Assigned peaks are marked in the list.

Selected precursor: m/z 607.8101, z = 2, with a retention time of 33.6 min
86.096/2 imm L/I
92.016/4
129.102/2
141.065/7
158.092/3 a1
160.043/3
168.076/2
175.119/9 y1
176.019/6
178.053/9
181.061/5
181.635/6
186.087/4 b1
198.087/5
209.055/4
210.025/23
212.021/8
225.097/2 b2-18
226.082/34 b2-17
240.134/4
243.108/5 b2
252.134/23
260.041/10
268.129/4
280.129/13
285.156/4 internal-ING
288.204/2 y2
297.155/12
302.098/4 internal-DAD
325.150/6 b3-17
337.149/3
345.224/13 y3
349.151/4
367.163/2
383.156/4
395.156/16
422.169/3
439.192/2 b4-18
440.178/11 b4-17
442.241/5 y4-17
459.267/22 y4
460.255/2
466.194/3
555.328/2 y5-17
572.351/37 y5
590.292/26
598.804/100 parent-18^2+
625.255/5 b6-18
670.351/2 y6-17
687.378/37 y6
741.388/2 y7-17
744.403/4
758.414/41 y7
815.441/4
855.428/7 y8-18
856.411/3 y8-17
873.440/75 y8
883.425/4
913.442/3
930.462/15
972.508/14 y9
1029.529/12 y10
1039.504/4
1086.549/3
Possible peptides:
- [Carbamidomethyl]-QGVDADINGLR [more likely than not]

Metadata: The origin of the sample is Mus musculus. Experimental condition: material: keratinocytes; genotype: Cre-inducible TurboID-MAP3K1 transgenic. Digested with trypsin. These are HCD spectra acquired on Orbitrap Eclipse.